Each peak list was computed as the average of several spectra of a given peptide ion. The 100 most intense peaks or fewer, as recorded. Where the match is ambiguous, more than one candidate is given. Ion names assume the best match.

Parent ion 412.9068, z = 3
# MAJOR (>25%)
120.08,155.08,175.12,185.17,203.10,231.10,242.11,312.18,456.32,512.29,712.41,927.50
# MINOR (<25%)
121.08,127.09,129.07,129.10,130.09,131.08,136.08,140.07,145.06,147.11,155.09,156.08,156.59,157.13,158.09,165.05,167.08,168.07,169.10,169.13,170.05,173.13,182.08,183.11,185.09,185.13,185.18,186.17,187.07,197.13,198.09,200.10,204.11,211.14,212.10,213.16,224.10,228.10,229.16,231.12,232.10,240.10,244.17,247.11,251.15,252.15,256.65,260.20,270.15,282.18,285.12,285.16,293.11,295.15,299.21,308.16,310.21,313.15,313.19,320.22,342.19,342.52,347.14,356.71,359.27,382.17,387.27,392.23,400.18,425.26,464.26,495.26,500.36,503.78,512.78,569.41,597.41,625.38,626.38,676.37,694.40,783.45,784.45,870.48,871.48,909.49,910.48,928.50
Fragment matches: 175.12 [y1 +R]; 312.18 [y2 +H]; 156.59 [y2++]; 425.26 [y3 +L]; 512.29 [y4 +S]; 256.65 [y4++]; 625.38 [y5 +L]; 712.41 [y6 +S]; 356.71 [y6++]; 783.45 [y7 +A]; 392.23 [y7++]; 870.48 [y8 +S]; 927.50 [y9 +G]; 464.26 [y9++]; 512.78 [y10++ +P]; 342.19 [y10+++]; 213.16 [b2 +VL]; 310.21 [b3 +P]; 158.09 [y1-NH3]; 495.26 [y4-NH3]; 694.40 [y6-H2O]; 909.49 [y9-H2O]; 910.48 [y9-NH3]; 503.78 [y10-H2O++]; 185.17 [a2]; 224.10 [int. PGS-H2O]; 242.11 [int. PGS]; 313.15 [int. PGSA]; 400.18 [int. PGSAS]; 186.17 [a2 iso1]; 342.52 [y10+++ iso1]; 626.38 [y5 iso1]; 784.45 [y7 iso1]; 871.48 [y8 iso1]; 928.50 [y9 iso1]
Interpretation: VLPGSASLSLHR
Probability: 0.99
Calculated monoisotopic mass: 1235.6986 Da | Matched intensity: 45% | Backbone bonds with an ion: 10 of 11 | Organism: Escherichia coli | Residues whose order the peaks leave open: V1-L2

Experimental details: The sample is from Escherichia coli. Fragmentation type: HCD.